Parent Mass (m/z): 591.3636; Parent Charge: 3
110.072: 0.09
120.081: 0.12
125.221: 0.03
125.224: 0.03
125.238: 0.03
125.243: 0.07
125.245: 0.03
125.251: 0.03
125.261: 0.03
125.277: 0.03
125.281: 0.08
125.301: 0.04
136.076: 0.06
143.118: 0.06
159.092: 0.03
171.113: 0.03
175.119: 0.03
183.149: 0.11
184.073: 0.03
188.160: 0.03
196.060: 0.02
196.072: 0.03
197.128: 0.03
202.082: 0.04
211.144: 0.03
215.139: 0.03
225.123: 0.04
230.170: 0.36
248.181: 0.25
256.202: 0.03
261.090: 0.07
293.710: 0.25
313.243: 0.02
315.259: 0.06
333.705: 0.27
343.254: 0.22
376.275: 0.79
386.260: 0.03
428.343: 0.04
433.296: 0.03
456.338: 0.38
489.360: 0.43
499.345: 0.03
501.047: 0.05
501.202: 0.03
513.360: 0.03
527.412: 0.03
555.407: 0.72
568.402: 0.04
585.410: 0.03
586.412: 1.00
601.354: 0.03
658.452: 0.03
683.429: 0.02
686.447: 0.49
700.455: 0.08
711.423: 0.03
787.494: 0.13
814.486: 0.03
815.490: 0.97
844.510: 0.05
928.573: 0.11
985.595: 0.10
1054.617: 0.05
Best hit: (+229.16)-LIVMELGSNPLK(+229.16)
Chance of being right: 99%
Mass error: +0.4 ppm
Explained intensity: 79%
Cleavages seen: 11 of 11
Protein: Decorin (DCN, A0A8C4ZF74)
Protein positions: 252-263
Order not fixed by the main ion series: none
Fragment matches: y3 = 586.412, b5 = 815.490, y1 = 376.275, b3 = 555.407, b4 = 686.447, y2 = 489.360, b2 = 456.338, cleaved tag = 230.170, y3^2+ = 293.710, b1 = 343.254, y5 = 787.494, b6 = 928.573, internal PL-CO = 183.149, b7 = 985.595, y4 = 700.455, internal ME = 261.090, a1 = 315.259, internal LG-CO = 143.118, b8-H2O = 1054.617, y6 = 844.510, a2 = 428.343, internal SN = 202.082, y3-H2O = 568.402, internal LG = 171.113, a4 = 658.452, a3 = 527.412, internal SN-H2O = 184.073, internal PL = 211.144, y4-NH3 = 683.429

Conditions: In terms of species, the sample is from Gadus morhua. Sample details: material: liver. Protease for the digest: trypsin. Instrument: Q Exactive, HCD.